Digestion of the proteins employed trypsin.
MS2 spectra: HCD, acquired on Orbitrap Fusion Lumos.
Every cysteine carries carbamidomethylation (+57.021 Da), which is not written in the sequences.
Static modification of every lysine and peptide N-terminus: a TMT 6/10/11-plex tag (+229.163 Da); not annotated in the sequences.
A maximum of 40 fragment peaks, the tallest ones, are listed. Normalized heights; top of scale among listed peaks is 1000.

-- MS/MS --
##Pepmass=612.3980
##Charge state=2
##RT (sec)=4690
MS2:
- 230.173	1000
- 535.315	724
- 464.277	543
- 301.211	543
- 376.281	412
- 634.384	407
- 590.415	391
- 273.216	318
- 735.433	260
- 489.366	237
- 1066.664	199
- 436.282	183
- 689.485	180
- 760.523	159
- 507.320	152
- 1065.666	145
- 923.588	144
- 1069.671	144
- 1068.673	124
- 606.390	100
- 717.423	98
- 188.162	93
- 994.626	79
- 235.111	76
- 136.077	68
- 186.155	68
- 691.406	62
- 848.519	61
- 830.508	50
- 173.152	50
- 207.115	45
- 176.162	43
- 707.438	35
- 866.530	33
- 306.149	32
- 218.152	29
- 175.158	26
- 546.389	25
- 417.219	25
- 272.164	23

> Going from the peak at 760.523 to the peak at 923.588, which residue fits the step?
Observed difference: 163.065. Matching residue: tyrosine (Y). Residue mass: 163.063.

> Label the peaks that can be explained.
376.28 (y1) | 489.37 (y2) | 590.42 (y3) | 689.49 (y4) | 760.52 (y5) | 923.59 (y6) | 301.21 (b1) | 464.28 (b2) | 535.32 (b3) | 634.38 (b4) | 735.43 (b5) | 848.52 (b6) | 717.42 (b5-H2O) | 830.51 (b6-H2O) | 273.22 (a1) | 436.28 (a2) | 507.32 (a3) | 606.39 (a4) | 707.44 (a5) | 207.12 (YA-CO internal) | 235.11 (YA internal) | 272.16 (AVT internal) | 136.08 (Imm-Y) | 230.17 (whole tag)

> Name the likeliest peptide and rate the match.
AYAVTLK 0.99

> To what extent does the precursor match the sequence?
The expected m/z is 612.3918, making the error +10.1 ppm.

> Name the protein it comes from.
Peptidase M29 aminopeptidase II (Dhaf_2902, B8FYK2), residues 350 to 356.